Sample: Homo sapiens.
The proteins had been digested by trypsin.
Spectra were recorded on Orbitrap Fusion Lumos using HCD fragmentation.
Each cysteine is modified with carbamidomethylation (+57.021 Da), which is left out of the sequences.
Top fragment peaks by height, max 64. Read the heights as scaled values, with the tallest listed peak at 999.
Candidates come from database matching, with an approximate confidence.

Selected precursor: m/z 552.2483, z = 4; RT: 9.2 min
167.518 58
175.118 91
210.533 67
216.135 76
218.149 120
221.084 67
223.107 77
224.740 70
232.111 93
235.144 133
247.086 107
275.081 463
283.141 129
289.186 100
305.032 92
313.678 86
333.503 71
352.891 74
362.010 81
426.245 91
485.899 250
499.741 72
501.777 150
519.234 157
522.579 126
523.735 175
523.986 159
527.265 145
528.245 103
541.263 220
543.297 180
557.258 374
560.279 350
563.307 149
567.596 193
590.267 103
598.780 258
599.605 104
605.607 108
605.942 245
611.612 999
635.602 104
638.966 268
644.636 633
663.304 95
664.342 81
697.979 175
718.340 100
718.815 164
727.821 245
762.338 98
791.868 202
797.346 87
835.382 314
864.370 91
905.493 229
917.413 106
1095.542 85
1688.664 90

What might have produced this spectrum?
GGCVYSKEEDGSTCLHHAAK (prob. 99%)

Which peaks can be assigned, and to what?
m/z 611.61: y16^3
m/z 644.64: y17^3
m/z 275.08: b3
m/z 557.26: y15^3
m/z 835.38: y15^2
m/z 598.78: y11^2
m/z 727.82: y13^2
m/z 541.26: y10^2
m/z 791.87: y14^2
m/z 523.74: y18^4
m/z 697.98: y18^3
m/z 718.82: y13-18^2
m/z 523.99: y18^4+i
m/z 563.31: y5
m/z 218.15: y2
m/z 247.09: a3
m/z 528.25: y14^3
m/z 590.27: y11-17^2
m/z 289.19: y3
m/z 663.30: y12^2
m/z 426.25: y4
m/z 216.14: int. SK